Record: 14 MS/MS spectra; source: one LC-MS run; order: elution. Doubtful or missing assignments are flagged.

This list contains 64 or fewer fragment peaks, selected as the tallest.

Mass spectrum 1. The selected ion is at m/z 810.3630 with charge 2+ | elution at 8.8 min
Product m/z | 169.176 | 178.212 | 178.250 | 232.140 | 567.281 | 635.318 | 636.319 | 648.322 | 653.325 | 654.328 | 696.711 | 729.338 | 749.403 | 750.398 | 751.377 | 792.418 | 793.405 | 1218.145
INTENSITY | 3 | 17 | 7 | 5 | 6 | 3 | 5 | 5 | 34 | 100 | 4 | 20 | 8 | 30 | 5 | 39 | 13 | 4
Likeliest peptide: unidentified

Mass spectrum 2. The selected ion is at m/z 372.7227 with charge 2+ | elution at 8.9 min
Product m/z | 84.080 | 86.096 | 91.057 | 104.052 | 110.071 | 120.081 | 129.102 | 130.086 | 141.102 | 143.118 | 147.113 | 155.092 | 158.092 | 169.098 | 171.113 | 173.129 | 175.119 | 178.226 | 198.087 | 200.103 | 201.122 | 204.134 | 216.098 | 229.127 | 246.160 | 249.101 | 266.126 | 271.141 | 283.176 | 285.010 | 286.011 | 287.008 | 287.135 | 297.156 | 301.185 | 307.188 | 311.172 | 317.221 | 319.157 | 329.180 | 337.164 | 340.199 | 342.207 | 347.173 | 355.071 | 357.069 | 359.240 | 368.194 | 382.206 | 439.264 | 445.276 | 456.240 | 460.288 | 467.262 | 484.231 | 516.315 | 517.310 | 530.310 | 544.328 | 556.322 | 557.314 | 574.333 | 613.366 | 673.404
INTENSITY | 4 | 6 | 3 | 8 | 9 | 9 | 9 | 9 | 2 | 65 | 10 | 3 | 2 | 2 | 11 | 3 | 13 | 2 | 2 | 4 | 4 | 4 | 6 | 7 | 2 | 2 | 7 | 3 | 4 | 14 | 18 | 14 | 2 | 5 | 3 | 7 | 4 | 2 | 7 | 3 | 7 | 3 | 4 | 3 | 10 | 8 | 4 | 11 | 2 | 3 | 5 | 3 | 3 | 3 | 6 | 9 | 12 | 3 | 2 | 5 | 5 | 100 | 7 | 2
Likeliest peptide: AVGGTIAR
Probability: 0.99
Theoretical neutral mass: 743.4290 Da
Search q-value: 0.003
Residues the ladder does not order: I6-A7
Assignments:
immonium L/I	86.096
a2	143.118
y1-NH3	158.092
b2	171.113
y1	175.119
internal-GGT-H2O	198.087
internal-GGT	216.098
y2-NH3	229.127
internal-GGTI	329.180
y3	359.240
b5-H2O	368.194
y4	460.288
y5	517.310
y6-H2O	556.322
y6	574.333
y7	673.404

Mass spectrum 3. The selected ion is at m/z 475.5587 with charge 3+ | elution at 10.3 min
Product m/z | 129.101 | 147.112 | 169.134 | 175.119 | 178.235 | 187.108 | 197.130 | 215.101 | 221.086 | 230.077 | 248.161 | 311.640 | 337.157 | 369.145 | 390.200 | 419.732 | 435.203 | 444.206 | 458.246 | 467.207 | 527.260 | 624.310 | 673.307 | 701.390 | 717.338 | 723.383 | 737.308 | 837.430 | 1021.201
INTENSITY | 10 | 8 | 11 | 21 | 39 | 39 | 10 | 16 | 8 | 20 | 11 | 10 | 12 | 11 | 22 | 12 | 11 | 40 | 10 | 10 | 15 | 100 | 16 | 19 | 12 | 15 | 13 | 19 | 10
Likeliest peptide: GAVDGGMNVPHNEK
Probability: 0.90
Theoretical neutral mass: 1423.6514 Da
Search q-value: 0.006
Residues the ladder does not order: G1-M7, N12-E13
Assignments:
y1	147.112
internal-DGG	230.077
y3	390.200
y4	527.260
y5	624.310
y6	723.383
y7	837.430

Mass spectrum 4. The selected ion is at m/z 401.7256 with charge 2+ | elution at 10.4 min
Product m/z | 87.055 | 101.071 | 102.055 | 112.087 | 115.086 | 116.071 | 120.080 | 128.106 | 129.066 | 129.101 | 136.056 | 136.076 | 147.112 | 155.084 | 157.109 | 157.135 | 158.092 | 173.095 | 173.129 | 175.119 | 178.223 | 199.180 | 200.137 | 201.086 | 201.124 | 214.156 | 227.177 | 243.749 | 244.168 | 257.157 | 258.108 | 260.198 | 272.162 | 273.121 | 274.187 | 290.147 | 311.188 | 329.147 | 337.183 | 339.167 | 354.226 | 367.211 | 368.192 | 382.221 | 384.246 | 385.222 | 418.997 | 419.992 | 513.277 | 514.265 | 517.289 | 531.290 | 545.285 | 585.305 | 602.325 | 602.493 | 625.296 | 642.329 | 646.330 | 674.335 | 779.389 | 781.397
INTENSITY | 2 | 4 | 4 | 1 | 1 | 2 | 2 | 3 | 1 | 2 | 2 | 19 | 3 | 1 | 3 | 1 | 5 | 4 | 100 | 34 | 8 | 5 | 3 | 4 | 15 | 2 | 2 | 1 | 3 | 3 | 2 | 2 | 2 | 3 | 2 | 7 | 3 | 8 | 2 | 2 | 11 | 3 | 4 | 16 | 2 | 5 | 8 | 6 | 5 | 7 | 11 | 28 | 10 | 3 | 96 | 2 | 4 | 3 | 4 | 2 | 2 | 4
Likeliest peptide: unknown

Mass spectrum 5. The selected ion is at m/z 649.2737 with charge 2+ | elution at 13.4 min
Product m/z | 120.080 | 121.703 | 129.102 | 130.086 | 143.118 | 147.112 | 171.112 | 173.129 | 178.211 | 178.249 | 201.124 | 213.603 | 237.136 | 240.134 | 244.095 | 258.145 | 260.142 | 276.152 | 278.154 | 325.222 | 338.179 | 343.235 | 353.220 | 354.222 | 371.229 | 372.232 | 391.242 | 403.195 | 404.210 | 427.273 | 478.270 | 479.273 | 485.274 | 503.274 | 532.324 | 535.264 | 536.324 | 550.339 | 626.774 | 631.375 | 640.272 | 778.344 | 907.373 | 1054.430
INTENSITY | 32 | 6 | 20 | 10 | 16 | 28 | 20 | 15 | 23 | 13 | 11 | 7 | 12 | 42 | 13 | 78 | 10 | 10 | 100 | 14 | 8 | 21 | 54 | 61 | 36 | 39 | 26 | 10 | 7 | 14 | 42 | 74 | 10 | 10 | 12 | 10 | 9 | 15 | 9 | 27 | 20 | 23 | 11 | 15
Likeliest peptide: QDFEENGAMEK
Probability: 0.90
Theoretical neutral mass: 1296.5292 Da
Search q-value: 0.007
Residues the ladder does not order: Q1-D2, E5-N6, G7-M9
Assignments:
immonium F	120.080
y1-H2O	129.102
y1-NH3	130.086
y1	147.112
b2	244.095
y2-H2O	258.145
y2	276.152
y5	535.264
precursor-H2O^2+	640.272
y7	778.344
y8	907.373

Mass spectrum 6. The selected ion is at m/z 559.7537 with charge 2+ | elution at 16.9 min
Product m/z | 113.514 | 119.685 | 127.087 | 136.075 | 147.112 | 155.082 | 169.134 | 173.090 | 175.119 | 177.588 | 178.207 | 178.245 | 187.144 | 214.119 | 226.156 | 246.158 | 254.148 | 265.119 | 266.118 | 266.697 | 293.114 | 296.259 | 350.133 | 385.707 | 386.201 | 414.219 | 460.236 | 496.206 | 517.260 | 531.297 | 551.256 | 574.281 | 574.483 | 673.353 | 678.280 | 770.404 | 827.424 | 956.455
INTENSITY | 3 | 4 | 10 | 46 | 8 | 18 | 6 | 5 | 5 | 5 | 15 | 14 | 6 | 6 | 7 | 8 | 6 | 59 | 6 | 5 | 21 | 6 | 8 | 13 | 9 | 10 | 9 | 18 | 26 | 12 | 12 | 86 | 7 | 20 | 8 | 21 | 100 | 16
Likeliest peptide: none found

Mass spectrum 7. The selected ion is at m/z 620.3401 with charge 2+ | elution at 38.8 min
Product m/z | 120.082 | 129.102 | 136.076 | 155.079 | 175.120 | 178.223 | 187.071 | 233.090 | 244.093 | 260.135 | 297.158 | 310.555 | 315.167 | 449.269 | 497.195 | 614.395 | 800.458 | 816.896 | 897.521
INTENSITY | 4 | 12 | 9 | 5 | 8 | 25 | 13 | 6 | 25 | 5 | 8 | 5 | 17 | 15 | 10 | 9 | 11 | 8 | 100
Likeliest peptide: GEGVPGEAAALLR
Probability: 0.95
Theoretical neutral mass: 1238.6619 Da
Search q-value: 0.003
Residues the ladder does not order: G1-E2, G6-E7, A8-L12
Assignments:
y1	175.120
b2	187.071
b3	244.093
y9^2+	449.269
y6	614.395
y8	800.458
y9	897.521

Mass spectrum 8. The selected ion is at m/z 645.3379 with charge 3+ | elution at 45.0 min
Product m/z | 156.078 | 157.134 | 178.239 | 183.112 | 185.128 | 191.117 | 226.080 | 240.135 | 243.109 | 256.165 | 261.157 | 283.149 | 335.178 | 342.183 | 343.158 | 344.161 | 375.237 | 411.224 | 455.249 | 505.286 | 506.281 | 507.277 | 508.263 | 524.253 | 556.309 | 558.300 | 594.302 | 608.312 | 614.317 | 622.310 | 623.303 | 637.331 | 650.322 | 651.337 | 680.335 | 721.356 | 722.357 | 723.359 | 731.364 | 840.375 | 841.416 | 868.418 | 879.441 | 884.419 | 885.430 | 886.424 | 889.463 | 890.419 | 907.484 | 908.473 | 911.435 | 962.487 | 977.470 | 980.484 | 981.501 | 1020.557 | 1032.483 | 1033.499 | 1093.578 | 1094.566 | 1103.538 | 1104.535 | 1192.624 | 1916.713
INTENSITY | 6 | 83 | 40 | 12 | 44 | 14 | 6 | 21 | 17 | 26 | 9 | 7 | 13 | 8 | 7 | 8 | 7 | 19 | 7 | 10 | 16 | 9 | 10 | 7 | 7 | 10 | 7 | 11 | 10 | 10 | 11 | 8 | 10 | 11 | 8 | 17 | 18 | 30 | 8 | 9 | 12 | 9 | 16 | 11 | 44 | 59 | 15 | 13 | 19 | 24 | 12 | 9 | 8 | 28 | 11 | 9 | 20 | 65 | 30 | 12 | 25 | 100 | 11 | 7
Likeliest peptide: GSILENQVITGDLHITSH
Probability: 0.98
Theoretical neutral mass: 1932.9905 Da
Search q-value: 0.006
Residues the ladder does not order: G1-N6, G11-L13, H14-I15
Assignments:
y1	156.078
b3-H2O	240.135
y2	243.109
y3	344.161
y5	594.302
b6	614.317
y8	879.441
y9	980.484
y10	1093.578
y11	1192.624

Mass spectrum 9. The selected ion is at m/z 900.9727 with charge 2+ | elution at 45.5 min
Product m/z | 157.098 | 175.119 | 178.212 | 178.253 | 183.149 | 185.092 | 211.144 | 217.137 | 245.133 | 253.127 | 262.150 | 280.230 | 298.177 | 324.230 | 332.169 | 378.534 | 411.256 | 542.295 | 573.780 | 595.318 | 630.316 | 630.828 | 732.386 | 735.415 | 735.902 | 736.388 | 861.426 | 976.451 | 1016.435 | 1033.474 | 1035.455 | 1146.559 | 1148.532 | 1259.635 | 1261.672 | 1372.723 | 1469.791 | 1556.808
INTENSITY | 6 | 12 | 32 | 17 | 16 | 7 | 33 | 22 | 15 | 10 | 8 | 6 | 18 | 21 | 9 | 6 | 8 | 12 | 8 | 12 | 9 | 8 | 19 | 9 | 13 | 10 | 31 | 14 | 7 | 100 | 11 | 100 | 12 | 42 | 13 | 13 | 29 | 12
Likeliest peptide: MLSPLILGDEHYAVSR
Probability: 0.99
Theoretical neutral mass: 1799.9240 Da
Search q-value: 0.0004
Residues the ladder does not order: M1-L2, Y12-V14
Assignments:
internal-SP-CO	157.098
y1	175.119
internal-PL-CO	183.149
internal-SP	185.092
internal-PL	211.144
a2	217.137
b2	245.133
y2	262.150
internal-LSP	298.177
internal-PLI	324.230
b3	332.169
b5	542.295
y10^2+	573.780
y5	595.318
y11^2+	630.316
y6	732.386
y7	861.426
y8	976.451
y9-NH3	1016.435
y9	1033.474
y10	1146.559
y11	1259.635
y12	1372.723
y13	1469.791
y14	1556.808

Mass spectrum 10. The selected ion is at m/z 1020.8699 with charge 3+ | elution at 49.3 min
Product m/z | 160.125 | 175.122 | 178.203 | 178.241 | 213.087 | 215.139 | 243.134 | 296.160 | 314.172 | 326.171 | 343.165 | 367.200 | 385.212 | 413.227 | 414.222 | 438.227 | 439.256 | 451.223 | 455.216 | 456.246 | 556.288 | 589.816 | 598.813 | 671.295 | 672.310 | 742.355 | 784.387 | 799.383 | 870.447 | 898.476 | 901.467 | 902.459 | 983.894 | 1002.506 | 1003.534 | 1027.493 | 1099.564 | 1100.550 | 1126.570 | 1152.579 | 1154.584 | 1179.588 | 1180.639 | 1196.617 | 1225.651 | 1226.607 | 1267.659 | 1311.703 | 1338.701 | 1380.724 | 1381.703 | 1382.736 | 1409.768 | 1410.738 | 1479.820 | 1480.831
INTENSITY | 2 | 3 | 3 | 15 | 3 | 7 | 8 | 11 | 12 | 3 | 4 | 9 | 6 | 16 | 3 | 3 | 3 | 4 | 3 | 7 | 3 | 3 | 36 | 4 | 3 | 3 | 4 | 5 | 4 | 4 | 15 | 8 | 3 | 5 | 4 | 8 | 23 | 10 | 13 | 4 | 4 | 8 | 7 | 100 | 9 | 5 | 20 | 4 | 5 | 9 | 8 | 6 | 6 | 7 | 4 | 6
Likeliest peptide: ELAAAPDLETDKVEVVLAPPTPYLDHTR
Probability: 0.90
Theoretical neutral mass: 3059.5815 Da
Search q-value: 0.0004
Residues the ladder does not order: E1-L2, P6-V15, P22-D25, H26-T27
Assignments:
y1	175.122
internal-PD	213.087
a2	215.139
b2	243.134
b3-H2O	296.160
b3	314.172
internal-PDL	326.171
b4-H2O	367.200
b4	385.212
y3	413.227
b5-H2O	438.227
y7^2+	451.223
internal-PDLE	455.216
b5	456.246
y10-H2O^2+	589.816
y10^2+	598.813
internal-PDLETD	671.295
y7	901.467
y8	1002.506
y9	1099.564
y10-NH3	1179.588
y10	1196.617
y11	1267.659
y24^2+	1338.701
y12	1380.724
y26^2+	1409.768
y13	1479.820
y13 iso1	1480.831

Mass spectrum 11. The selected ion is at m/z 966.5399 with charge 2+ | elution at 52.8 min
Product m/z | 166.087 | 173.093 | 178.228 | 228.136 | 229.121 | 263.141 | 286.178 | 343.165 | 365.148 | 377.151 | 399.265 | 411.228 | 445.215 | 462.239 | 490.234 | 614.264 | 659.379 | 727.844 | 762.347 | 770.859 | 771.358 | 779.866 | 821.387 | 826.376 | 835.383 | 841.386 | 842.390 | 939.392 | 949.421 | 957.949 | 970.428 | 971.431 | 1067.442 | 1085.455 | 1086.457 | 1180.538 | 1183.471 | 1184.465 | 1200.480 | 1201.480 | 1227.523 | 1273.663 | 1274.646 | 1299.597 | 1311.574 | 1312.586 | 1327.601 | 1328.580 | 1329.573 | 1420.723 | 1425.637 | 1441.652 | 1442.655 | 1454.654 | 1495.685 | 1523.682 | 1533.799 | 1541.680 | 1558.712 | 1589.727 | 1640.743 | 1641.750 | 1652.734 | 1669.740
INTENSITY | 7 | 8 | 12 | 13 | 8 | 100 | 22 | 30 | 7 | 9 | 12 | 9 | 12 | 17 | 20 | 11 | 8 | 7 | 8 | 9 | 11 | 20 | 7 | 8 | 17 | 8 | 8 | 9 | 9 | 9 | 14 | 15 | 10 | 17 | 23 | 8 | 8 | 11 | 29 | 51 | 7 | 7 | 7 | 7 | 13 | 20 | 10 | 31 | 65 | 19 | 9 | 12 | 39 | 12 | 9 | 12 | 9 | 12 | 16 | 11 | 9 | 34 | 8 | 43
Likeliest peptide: TALLIFEEDIKGQDLVK
Probability: 0.90
Theoretical neutral mass: 1931.0615 Da
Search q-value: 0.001
Residues the ladder does not order: T1-A2, E7-K11, G12-K17
Assignments:
b2	173.093
b3	286.178
b4	399.265
y6	659.379
y11	1273.663
y12	1420.723
y13	1533.799

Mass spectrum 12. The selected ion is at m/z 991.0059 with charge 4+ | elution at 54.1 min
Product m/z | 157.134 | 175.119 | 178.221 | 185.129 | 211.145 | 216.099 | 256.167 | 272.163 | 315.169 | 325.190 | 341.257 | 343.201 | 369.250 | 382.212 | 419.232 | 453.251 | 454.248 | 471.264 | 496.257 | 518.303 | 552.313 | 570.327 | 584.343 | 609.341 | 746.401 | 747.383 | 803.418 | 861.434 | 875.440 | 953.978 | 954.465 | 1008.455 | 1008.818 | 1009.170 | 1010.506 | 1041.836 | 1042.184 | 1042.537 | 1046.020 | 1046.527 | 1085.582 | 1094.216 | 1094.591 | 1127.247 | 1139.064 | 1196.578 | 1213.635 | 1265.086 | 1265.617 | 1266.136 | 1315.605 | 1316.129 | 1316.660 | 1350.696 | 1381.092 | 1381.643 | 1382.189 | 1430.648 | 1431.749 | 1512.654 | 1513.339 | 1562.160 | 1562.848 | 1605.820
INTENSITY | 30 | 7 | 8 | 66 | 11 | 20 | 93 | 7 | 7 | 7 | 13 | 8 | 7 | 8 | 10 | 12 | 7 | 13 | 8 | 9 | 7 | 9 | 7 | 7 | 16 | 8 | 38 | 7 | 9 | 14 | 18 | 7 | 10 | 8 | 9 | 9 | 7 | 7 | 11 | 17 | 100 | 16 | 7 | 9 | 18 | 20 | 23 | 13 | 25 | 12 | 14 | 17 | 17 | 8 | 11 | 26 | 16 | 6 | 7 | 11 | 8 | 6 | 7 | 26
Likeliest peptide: LAALSQVGVVYVMTHDSVALGEDGPTHQPIEHLASYR
Probability: 0.99
Theoretical neutral mass: 3959.9840 Da
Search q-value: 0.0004
Residues the ladder does not order: L1-A2, S5-Q6, V7-H15, S17-V18, L20-D23, G24-T26, P29-I30, A34-Y36
Assignments:
a2	157.134
y1	175.119
b2	185.129
internal-PI	211.145
internal-SQ	216.099
b3	256.167
internal-ALS	272.163
internal-SQV	315.169
a4	341.257
internal-AALS	343.201
b4	369.250
internal-GVVY	419.232
y4	496.257
b6	584.343
y5	609.341
y6	746.401
y14^2+	803.418
y7	875.440
y18^2+	1010.506
y19^2+	1046.020
y19^2+ iso1	1046.527
y9	1085.582
y21^2+	1139.064
y22^2+	1196.578
y10	1213.635
y11	1350.696
y14	1605.820

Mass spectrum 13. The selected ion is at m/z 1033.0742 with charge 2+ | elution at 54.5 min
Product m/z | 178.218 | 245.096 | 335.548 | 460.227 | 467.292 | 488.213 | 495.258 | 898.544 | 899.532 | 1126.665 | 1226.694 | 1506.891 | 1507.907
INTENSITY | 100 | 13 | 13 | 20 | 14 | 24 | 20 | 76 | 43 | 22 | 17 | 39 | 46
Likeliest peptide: M[Oxidation]PSGVAPALVLDPSGAALLAAK
Probability: 0.60
Other candidates: another sequence or form (prob. 0.40)
Assignments:
b2	245.096
b5	488.213
b6-CH4SO	495.258
y10	898.544
y12	1126.665
y16	1506.891
y16 iso1	1507.907

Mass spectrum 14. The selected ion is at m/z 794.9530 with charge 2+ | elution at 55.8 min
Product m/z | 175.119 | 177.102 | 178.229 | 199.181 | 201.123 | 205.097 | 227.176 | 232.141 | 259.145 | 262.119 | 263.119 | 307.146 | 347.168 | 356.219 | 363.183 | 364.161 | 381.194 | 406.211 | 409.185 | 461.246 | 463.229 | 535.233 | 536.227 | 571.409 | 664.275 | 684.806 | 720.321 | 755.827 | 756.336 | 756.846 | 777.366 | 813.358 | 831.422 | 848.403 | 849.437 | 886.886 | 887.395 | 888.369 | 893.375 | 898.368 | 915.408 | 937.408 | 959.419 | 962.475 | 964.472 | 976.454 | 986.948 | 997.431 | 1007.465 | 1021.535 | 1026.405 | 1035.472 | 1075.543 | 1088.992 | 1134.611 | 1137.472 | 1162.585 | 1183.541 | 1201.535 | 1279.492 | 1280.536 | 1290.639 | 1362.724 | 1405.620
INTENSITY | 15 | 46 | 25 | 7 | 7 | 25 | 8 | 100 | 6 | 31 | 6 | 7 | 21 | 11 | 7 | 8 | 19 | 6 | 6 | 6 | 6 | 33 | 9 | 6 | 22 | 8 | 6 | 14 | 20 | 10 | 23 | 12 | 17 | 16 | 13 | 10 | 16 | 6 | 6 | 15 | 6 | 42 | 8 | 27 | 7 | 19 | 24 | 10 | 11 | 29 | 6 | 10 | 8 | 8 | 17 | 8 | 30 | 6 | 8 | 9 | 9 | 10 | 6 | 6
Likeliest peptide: LLEVIGDYDAIIVR
Probability: 0.75
Other candidates: another sequence or form (prob. 0.25)
Assignments:
y1	175.119
a2	199.181
b2	227.176
b3	356.219
y9	1021.535
y10	1134.611
y12	1362.724

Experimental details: The sample is from Pyropia haitanensis. Experimental condition: material: thalli; treatment: hydrated (control). The digesting enzyme was trypsin. Which instrument and fragmentation? Orbitrap Fusion Lumos and HCD.